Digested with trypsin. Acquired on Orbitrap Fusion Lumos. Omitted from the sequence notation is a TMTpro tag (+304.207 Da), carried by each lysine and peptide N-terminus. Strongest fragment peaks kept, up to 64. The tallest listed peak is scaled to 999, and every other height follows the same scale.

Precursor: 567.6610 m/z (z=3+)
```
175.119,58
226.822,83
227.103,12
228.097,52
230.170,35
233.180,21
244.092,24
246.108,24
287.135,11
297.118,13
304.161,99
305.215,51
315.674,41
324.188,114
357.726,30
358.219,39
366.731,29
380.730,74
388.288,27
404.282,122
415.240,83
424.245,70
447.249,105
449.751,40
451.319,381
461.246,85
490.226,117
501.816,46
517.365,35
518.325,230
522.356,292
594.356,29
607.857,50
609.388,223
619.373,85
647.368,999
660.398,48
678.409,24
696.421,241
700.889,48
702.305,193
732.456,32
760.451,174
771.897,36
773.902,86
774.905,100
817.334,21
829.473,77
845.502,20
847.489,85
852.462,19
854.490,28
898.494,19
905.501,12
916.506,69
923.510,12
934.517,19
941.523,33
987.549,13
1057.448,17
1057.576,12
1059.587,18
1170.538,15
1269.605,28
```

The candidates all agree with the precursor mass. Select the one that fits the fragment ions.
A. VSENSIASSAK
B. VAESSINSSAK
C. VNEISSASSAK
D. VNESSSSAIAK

Answer: C

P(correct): 0.99
Annotated peaks:
b3: 647.368
y1: 451.319
y2: 522.356
y4: 696.421
b2: 518.325
y3: 609.388
b4: 760.451
b1: 404.282
b5: 847.489
a3: 619.373
b5-H2O: 829.473
b6-H2O: 916.506
int. SSA-H2O: 228.097
intact tag: 305.215
y7: 941.523
a4: 732.456
y6: 854.490
y4-H2O: 678.409
int. NE: 244.092
int. SSA: 246.108
b6: 934.517
b7-H2O: 987.549
y7-H2O: 923.510